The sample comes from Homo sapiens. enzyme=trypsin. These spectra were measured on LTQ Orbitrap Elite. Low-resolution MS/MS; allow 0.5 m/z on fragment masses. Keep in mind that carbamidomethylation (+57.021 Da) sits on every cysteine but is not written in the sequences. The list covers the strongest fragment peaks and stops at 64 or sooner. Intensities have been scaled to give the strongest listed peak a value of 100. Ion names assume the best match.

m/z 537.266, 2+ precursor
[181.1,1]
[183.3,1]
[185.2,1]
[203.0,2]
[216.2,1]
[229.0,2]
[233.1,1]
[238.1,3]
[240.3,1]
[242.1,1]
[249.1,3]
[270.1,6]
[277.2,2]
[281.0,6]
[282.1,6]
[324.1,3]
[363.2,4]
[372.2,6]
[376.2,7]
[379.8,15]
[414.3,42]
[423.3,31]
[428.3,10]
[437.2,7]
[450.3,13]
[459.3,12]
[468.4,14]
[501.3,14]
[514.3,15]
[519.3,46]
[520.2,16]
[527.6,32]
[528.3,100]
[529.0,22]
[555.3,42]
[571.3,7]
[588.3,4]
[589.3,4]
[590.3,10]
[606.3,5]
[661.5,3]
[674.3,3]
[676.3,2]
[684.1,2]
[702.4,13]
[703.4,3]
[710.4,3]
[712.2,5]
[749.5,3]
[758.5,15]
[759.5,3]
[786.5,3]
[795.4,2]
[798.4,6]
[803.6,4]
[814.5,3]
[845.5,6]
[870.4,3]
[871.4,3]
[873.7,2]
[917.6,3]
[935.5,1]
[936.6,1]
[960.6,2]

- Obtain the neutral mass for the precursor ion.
  1072.517 Da, calculated as (m/z − 1.00728) × 2.

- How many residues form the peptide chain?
  Residues: 10.

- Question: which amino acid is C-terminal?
  R, that is, arginine.

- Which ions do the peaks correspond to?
  185.2 = y1+ +R(+10.01) | 468.4 = y4+ +PEG | 555.3 = y5+ +S | 702.4 = y6+ +F | 803.6 = y7+ +T | 917.6 = y8+ +N | 459.3 = y8++ | 372.2 = b4+ | 519.3 = b5+ +F | 606.3 = b6+ +S | 786.5 = y7-NH3+ | 501.3 = b5-H2O+ | 588.3 = b6-H2O+ | 814.5 = b8-H2O+ | 450.3 = y4-H2O+ or y8-H2O++ | 528.3 = prec-H2O++ | 520.2 = b5+ M+1

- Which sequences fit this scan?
  * GVNTFSPEGR(+10.01) (0.99)

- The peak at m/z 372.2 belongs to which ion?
  Assignment for m/z 372.2: b4+, i.e. the first 4 residues (GVNT), charge 1+.

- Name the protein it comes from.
  Proteasome subunit alpha type-5 (PSMA5, P28066), residues 11 to 20.